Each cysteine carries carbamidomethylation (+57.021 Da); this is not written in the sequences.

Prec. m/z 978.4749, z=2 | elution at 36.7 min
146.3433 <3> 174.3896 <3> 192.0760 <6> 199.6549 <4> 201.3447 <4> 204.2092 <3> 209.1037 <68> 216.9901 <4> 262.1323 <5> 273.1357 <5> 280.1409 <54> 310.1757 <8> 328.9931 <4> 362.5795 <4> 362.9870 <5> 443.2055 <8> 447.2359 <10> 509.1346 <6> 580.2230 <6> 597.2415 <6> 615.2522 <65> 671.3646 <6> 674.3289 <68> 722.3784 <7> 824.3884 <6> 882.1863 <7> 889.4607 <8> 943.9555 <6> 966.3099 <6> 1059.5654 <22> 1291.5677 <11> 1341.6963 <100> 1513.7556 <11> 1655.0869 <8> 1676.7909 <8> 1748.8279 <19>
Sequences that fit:
- AHAYGDPNAGLNSQLHYK	90%
Mods: none
Theoretical neutral mass: 1954.9286 Da
Share of listed intensity explained: 65%
Bonds covered: 8 of 17
Organism: Homo sapiens
Observed mass: 1954.935 Da
Order not fixed by the main ion series: A1-H2, G5-D6, P7-A9, G10-L11, N12-L15, Y17-K18
Peak identities: 1341.6963 (y12) | 209.1037 (b2) | 615.2522 (b6) | 280.1409 (b3) | 1059.5654 (y9) | 1513.7556 (y14) | 447.2359 (y3) | 443.2055 (b4) | 1676.7909 (y15) | 889.4607 (y7) | 310.1757 (y2) | 597.2415 (b6-H2O) | 262.1323 (b3-H2O)

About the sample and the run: Sample origin: Homo sapiens. The peptides come from proteins digested with trypsin. Fragmentation | HCD.